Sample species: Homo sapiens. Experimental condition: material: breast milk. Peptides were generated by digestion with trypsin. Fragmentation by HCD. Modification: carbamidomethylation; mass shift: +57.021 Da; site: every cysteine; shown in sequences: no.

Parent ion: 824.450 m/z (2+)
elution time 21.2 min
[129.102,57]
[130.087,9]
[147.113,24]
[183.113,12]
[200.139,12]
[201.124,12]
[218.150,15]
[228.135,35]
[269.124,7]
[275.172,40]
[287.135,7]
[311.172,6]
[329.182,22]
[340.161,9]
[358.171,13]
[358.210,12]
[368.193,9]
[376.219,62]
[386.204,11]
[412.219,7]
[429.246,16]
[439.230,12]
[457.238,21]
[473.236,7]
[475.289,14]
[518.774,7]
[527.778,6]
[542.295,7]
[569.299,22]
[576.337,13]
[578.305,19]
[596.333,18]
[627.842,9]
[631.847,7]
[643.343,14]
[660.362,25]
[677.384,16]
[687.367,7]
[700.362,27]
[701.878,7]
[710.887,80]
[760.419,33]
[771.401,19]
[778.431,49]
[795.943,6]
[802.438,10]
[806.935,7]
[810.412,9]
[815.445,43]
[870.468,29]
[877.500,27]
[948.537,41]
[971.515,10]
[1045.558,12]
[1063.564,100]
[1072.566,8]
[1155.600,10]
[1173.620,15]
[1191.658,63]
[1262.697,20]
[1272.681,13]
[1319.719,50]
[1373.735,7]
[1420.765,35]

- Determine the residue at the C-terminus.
  Lysine, written K.

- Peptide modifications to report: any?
  None to report.

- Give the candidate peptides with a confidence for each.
  GAVTGAKDAVTTTVTGAK
Confidence: high, 99%

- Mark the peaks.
  - 129.102: y1-H2O+
- 130.087: y1-NH3+
- 147.113: y1+
- 200.139: a3+
- 201.124: y2-NH3+
- 218.150: y2+
- 228.135: b3+
- 275.172: y3+
- 311.172: b4-H2O+
- 329.182: b4+
- 358.210: y4-H2O+
- 368.193: b5-H2O+
- 376.219: y4+
- 386.204: b5+
- 429.246: a6+
- 439.230: b6-H2O+
- 457.238: b6+
- 475.289: y5+
- 527.778: b12-H2O++
- 576.337: y6+
- 578.305: b13-H2O++
- 596.333: y12++
- 627.842: b14-H2O++
- 631.847: y13++
- 660.362: y14++
- 677.384: y7+
- 687.367: b15++
- 700.362: b8+
- 701.878: y15-H2O++
- 710.887: y15++
- 760.419: y16++
- 771.401: b9+
- 778.431: y8+
- 795.943: y17++
- 815.445: p-H2O++
- 870.468: b10+
- 877.500: y9+
- 948.537: y10+
- 971.515: b11+
- 1045.558: y11-H2O+
- 1063.564: y11+
- 1072.566: b12+
- 1155.600: b13-H2O+
- 1173.620: b13+
- 1191.658: y12+
- 1262.697: y13+
- 1272.681: b14+
- 1319.719: y14+
- 1373.735: b15+
- 1420.765: y15+